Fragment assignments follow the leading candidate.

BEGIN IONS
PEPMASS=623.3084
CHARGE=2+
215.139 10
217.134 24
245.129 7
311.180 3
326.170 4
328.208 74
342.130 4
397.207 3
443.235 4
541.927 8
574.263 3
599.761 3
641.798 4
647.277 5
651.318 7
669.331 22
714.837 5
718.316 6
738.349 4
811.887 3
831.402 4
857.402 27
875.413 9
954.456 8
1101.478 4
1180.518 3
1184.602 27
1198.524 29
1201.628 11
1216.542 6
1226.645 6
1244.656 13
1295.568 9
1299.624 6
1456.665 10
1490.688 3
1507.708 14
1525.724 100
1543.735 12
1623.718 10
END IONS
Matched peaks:
a2 215.139
b3-H2O 326.170
b4-H2O 397.207
y5 647.277
y6 718.316
y7 831.402
Proposed sequence: EITALAPS[+79.9663]TMK[+4.0251], low; EITALAPST[+79.9663]MK[+4.0251], very low
Localization is not certain.
Precursor neutral mass: 1244.602 Da

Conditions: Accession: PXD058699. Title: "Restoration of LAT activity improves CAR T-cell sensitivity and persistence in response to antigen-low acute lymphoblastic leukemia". Organism(s): Homo sapiens. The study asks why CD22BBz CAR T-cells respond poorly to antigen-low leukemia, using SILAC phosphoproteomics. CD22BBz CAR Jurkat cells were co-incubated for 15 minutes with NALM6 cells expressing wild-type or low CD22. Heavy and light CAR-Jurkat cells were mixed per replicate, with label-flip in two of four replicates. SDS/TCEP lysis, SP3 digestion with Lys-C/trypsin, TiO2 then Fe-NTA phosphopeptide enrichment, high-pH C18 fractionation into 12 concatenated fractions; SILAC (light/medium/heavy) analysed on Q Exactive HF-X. Protein cleavage by trypsin. The mass spectrometer was Q Exactive HF-X. Multiply charged fragments may be listed at their singly charged m/z, since the data were charge-deconvoluted.